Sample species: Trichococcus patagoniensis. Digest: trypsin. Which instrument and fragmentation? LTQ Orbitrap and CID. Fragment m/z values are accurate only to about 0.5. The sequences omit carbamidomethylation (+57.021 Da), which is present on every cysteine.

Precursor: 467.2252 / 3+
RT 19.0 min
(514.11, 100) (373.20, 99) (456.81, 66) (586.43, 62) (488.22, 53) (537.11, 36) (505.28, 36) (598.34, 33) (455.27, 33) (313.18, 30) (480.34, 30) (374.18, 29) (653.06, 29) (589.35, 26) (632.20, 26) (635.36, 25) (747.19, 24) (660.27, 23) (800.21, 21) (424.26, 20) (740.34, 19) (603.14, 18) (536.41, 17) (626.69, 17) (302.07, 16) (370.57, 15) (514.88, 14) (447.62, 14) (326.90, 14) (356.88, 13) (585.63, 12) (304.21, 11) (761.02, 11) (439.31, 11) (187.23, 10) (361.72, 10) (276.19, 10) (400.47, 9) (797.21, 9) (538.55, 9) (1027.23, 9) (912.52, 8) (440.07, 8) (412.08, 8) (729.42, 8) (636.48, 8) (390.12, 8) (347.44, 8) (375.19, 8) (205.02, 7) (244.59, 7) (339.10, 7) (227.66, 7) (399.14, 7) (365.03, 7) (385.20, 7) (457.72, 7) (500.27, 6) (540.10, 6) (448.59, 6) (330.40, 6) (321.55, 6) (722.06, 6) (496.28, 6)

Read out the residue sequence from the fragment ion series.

Converting the precursor at m/z 467.2252 (3+) to neutral mass gives 1398.654 Da.

y ladder, read from the C-terminal end, beginning with water plus a proton (19.018):
y2 276.19: +257.17 = a gap that could be A + W, or C(+57.02) + P, or E + K/Q, or R + T
y3 373.20: +97.01 = P
y4 488.22: +115.02 = D
y5 603.14: +114.92 = D
y6 660.27: +57.13 = G
y7 747.19: +86.92 = S
Last y -> MH+ (whole peptide): 652.47 = a gap, not read here

Here is the b series, read from the N-terminus and starting from a proton (1.007):
b2 205.02: +204.01 = a gap that could be F + G, or G + M(+15.99)
b3 302.07: +97.05 = P
b4 439.31: +137.24 = H
b5 540.10: +100.79 = T
b7 740.34: +200.24 = a gap that could be A + E, or L/I + S, or T + V
b8 797.21: +56.87 = G
b9 912.52: +115.31 = D

Between the cleavages of b 540.10 and y 747.19, by the precursor mass: 113.38 = L/I

Sequence with mass gaps: <204.01>PHTLSGDDP<257.17>. L = Leu or Ile.

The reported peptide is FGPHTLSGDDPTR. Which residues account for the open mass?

Gap 204.01 -> FG (204.090)
Gap 257.17 -> TR (257.149)
Total: 1398.653 Da calculated, 1398.654 Da from the precursor.

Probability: 0.99
Assignments: 276.19 y2 | 373.20 y3 | 187.23 y3++ | 488.22 y4 | 244.59 y4++ | 603.14 y5 | 660.27 y6 | 747.19 y7 | 598.34 y11++ | 626.69 y12++ | 205.02 b2 | 302.07 b3 | 439.31 b4 | 540.10 b5 | 740.34 b7 | 370.57 b7++ | 797.21 b8 | 912.52 b9 | 456.81 b9++ | 514.11 b10++ | 321.55 y6-H2O++ | 365.03 y7-H2O++ | 589.35 y11-H2O++ | 361.72 b7-H2O++ | 390.12 b8-H2O++ | 447.62 b9-H2O++ | 505.28 b10-H2O++